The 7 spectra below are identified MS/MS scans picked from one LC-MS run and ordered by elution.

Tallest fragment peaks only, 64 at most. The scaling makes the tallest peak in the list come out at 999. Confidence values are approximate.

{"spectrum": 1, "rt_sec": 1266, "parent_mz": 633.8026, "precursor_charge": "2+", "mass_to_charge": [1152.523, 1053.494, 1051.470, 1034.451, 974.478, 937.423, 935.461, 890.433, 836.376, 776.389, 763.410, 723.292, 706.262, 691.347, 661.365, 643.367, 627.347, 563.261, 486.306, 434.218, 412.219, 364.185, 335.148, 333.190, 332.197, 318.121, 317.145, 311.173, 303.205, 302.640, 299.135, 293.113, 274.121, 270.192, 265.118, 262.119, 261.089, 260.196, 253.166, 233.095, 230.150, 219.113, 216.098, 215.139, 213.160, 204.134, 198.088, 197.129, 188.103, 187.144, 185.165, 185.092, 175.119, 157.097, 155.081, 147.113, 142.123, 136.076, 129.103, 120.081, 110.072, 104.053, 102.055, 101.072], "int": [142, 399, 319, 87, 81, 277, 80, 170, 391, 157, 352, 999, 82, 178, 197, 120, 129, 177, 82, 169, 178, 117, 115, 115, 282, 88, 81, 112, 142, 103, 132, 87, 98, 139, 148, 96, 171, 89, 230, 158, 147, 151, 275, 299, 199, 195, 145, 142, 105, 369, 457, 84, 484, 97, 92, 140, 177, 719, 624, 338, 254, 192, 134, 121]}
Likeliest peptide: ITNTIC[+57.0215]EVC[+57.0215]R via the M+1 peak
Conf.: 99%
Explained peaks: y(5) 723.292; y(1) 175.119; y(6) 836.376; a(2) 187.144; y(8) 1051.470; b(2) 215.139; y(7) 937.423; b(4)-H2O 412.219; y(4) 563.261; y(3) 434.218; b(2)-H2O 197.129; y(9) 1152.523; imm. E 102.055; int TNT-H2O 299.135; y(2) 335.148; b(3)-H2O 311.173; y(2)-NH3 318.121; y(5)-NH3 706.262; int TNT 317.145

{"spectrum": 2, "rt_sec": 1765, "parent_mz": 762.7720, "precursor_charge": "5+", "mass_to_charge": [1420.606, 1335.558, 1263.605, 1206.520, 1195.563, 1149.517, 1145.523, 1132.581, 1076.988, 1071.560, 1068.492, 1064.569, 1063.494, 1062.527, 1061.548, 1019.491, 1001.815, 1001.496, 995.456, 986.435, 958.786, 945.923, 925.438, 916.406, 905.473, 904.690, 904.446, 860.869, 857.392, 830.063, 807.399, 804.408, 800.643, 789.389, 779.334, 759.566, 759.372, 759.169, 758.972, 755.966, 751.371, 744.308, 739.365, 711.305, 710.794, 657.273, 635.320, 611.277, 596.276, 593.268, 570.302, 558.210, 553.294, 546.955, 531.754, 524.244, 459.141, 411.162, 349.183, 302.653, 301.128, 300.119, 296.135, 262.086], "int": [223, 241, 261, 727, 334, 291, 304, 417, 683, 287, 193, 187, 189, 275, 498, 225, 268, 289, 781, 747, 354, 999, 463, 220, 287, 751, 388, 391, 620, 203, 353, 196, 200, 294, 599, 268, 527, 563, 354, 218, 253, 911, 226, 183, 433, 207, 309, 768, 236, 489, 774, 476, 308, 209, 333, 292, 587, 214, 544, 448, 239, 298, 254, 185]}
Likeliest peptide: GHTDISPVKGETVVVHYVGIYHGGDEHGEKFDSSR via the M+1 peak
Conf.: 99%
Explained peaks: y(17)++ 945.923; y(18)++ 995.456; b(6) 611.277; y(19)++ 1076.988; y(14)++ 779.334; precursor-NH3^5 759.169; y(3) 349.183; precursor-NH3^5 isotope 759.372; b(6)-H2O 593.268; y(8) 925.438; y(15)++ 860.869; y(26)+++ 958.786; precursor-H2O^5 758.972; b(8) 807.399; y(9)++ 531.754; y(20)++ 1145.523; b(8)-H2O 789.389; b(5) 524.244; y(27)+++ 1001.496; precursor-NH3^5 2nd isotope 759.566; b(3) 296.135; int HY 301.128; y(10)++ 596.276; y(6) 739.365; y(13) 1420.606; b(4) 411.162; y(22)+++ 830.063

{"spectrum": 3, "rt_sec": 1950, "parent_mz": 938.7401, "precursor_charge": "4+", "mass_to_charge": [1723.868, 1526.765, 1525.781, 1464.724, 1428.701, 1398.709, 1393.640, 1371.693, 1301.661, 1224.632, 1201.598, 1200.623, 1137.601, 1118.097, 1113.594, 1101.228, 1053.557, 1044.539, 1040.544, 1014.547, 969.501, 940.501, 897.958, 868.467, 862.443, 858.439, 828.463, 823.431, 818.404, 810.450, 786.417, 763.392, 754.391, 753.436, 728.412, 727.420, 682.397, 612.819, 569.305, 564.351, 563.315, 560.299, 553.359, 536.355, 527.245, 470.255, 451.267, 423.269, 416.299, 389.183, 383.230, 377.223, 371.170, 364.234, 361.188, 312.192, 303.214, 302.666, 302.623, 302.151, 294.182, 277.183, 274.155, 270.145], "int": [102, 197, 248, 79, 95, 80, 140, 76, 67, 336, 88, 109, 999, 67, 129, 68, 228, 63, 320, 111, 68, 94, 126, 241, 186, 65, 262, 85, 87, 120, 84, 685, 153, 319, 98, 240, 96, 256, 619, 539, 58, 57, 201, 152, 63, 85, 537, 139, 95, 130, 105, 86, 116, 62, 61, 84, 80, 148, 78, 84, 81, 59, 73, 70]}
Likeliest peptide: SLIHLYTPDGEKYKPTIAPTPGFSPTADAEHLKR via the M+1 peak
Conf.: 99%
Explained peaks: y(10) 1137.601; y(14)++ 763.392; y(10)++ 569.305; b(5) 564.351; b(4) 451.267; y(11) 1224.632; b(9) 1040.544; y(6) 753.436; b(7) 828.463; y(11)++ 612.819; y(14) 1525.781; y(7) 868.467; b(6) 727.420; y(20)++ 1053.557; y(4) 553.359; b(29)-NH3++ 1526.765; y(16)++ 862.443; y(14)-H2O++ 754.391; a(5) 536.355; a(4) 423.269; int PGFS 389.183; b(20)++ 1113.594; y(17)++ 897.958; b(7)-H2O 810.450; b(18)++ 1014.547; int PTIA 383.230; y(16) 1723.868; y(5) 682.397; y(3) 416.299; y(6)++ 377.223; y(8)++ 470.255; b(14)++ 823.431; int PTI 312.192; int PGF 302.151; int PTI-H2O 294.182; y(2) 303.214; y(12) 1371.693; int APT 270.145; y(20)-H2O++ 1044.539; int PDGEK 527.245; int LIH 364.234; y(4)++ 277.183; y(10)-H2O++ 560.299

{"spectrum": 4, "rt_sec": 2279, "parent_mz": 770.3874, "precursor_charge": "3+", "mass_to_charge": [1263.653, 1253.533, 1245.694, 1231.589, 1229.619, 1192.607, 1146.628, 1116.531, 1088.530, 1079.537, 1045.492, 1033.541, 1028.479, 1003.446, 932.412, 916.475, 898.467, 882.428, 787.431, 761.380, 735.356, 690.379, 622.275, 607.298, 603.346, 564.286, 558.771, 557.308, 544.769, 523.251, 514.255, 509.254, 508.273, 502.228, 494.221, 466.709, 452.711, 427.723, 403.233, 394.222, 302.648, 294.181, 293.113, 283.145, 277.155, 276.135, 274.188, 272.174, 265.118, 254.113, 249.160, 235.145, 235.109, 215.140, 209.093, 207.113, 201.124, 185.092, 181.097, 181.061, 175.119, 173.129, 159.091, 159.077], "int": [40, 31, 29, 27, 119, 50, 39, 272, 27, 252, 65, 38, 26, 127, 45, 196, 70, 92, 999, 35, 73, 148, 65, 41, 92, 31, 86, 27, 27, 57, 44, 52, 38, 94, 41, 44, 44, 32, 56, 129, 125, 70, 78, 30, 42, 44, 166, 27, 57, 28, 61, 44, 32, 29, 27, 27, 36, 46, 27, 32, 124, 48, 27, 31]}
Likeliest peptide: LPMGHAQFYALYEPSSLEVR via the M+1 peak
Conf.: 99%
Explained peaks: y(7) 787.431; b(10) 1116.531; y(9) 1079.537; y(8) 916.475; y(2) 274.188; y(6) 690.379; y(7)++ 394.222; y(1) 175.119; b(11) 1229.619; y(5) 603.346; b(8) 882.428; b(10)++ 558.771; int YE 293.113; b(7) 735.356; y(8)-H2O 898.467; int PMGHAQ 622.275; b(9) 1045.492; int LY-CO 249.160; b(9)++ 523.251; int YE-CO 265.118; y(3) 403.233; int SL-CO 173.129; int PS 185.092; int QF 276.135; int PSSLE 514.255; int LY 277.155; int PMGHA 494.221; b(6) 607.298; y(11) 1263.653; int SL 201.124; int YA 235.109; a(10) 1088.530; int YA-CO 207.113; b(9)-NH3 1028.479

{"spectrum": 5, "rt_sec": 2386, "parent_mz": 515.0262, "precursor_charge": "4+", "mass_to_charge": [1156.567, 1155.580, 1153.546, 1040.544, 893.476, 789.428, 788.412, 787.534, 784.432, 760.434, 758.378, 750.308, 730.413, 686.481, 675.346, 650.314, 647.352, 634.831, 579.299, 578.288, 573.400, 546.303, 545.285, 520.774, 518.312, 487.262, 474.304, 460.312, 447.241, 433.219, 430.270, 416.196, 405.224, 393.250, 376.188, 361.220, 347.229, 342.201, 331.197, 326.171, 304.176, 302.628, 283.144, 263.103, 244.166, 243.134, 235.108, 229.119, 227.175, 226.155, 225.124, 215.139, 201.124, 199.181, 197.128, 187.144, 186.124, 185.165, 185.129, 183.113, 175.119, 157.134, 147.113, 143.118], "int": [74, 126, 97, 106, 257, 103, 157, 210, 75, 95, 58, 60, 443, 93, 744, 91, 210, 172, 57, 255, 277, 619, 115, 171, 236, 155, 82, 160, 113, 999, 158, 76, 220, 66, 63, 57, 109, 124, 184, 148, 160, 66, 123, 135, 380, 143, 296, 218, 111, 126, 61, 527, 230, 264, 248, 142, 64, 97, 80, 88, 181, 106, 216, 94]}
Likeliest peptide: RFEIELLDFYGKDVSPK via the M+1 peak
Conf.: 99%
Explained peaks: b(3) 433.219; b(5) 675.346; b(4) 546.303; int EI-CO 215.139; y(7) 730.413; y(2) 244.166; int DF-CO 235.108; int LL-CO 199.181; y(8) 893.476; y(10)++ 578.288; a(4) 518.312; int LD-CO 201.124; a(3) 405.224; int LD 229.119; y(1) 147.113; a(5) 647.352; y(3) 331.197; y(11)++ 634.831; y(9)++ 520.774; b(2) 304.176; y(4) 430.270; int EI 243.134; int DF 263.103; y(2)-H2O 226.155; y(10) 1155.580; int LLD 342.201; y(8)++ 447.241; int LL 227.175; y(9) 1040.544; b(3)-NH3 416.196; int GK 186.124; int LDF 376.188; int EI-H2O 225.124

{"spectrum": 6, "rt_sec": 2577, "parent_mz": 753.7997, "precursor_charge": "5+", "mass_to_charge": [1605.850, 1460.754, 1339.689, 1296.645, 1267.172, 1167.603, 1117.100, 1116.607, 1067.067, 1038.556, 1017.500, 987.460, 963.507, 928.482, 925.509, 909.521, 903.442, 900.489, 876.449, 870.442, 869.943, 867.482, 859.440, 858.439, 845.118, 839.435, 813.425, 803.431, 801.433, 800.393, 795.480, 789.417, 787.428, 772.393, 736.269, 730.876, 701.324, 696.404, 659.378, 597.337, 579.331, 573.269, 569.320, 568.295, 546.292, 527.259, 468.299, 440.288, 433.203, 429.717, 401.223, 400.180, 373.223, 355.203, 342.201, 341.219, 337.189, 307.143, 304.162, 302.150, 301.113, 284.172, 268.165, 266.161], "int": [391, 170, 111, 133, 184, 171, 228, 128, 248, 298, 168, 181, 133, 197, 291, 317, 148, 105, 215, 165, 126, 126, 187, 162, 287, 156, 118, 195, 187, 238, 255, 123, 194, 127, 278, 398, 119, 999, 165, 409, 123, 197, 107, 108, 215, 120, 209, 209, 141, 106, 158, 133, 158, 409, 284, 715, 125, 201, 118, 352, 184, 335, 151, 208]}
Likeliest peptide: NILVEGYSPLGSPGFVGDQVKPVLEEENVVEIAHK via the M+2 peak
Conf.: 99%
Explained peaks: y(6) 696.404; b(3) 341.219; y(5) 597.337; y(14) 1605.850; int PGF 302.150; y(2) 284.172; y(8) 909.521; y(9) 1038.556; y(23)+++ 845.118; int LVE 342.201; y(7) 795.480; y(19)++ 1067.067; y(20)++ isotope 1117.100; b(8) 876.449; y(4) 468.299; b(4) 440.288; y(2)-H2O 266.161; int PGFVGD 573.269; y(14)++ 803.431; b(8)-H2O isotope 859.440; y(23)++ 1267.172; int GDQ 301.113; y(10) 1167.603; b(8)-H2O 858.439; int PLG 268.165; y(11) 1296.645; y(20)++ 1116.607; b(7)-NH3 772.393; y(15)++ 867.482; b(7) 789.417; y(5)-H2O 579.331

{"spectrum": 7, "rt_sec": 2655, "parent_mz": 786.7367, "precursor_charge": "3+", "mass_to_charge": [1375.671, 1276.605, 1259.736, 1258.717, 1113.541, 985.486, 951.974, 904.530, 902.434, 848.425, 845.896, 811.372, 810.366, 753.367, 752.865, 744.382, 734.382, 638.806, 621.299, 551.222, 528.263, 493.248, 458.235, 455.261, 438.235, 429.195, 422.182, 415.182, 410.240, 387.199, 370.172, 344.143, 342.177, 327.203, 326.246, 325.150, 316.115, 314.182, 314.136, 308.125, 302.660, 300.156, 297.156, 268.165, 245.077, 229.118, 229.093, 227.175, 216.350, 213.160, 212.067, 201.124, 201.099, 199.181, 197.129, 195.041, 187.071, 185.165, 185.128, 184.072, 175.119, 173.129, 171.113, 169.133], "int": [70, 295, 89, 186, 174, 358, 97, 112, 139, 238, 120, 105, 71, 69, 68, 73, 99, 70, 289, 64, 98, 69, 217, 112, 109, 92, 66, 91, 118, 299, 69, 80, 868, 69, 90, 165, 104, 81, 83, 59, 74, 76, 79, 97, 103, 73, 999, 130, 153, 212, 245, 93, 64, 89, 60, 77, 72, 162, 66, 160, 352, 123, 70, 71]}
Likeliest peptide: NNLLVLADEVYQHNIYAPDR via the M+1 peak
Conf.: 99%
Explained peaks: b(2) 229.093; b(3) 342.177; y(8) 985.486; y(1) 175.119; y(3) 387.199; y(10) 1276.605; y(5) 621.299; b(2)-NH3 212.067; y(7) 848.425; y(4) 458.235; int LV 213.160; y(9) 1113.541; b(3)-NH3 325.150; int LV-CO 185.165; y(15)++ 902.434; int LL 227.175; y(14)++ 845.896; b(4) 455.261; b(4)-NH3 438.235; int ADE 316.115; int DE 245.077; y(6) 734.382; y(16)++ 951.974; int EV-CO 201.124; int LADE 429.195; int ADEV 415.182; int LLV 326.246; int LL-CO 199.181; a(3) 314.182; int DEV 344.143; int LAD 300.156; int EV 229.118; int AD 187.071; y(11) 1375.671; y(10)++ 638.806; y(12)++ isotope 753.367; y(8)++ 493.248; y(3)-NH3 370.172; y(12)++ 752.865; int LA 185.128; a(2) 201.099

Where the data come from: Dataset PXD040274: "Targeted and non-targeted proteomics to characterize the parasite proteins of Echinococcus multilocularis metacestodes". The material is from Echinococcus multilocularis. Sample conditions: material: metacestode vesicle tissue; method: nanoLC C18, Q Exactive, data-dependent label-free. Peptides were generated by digestion with trypsin. The fragments were produced by HCD.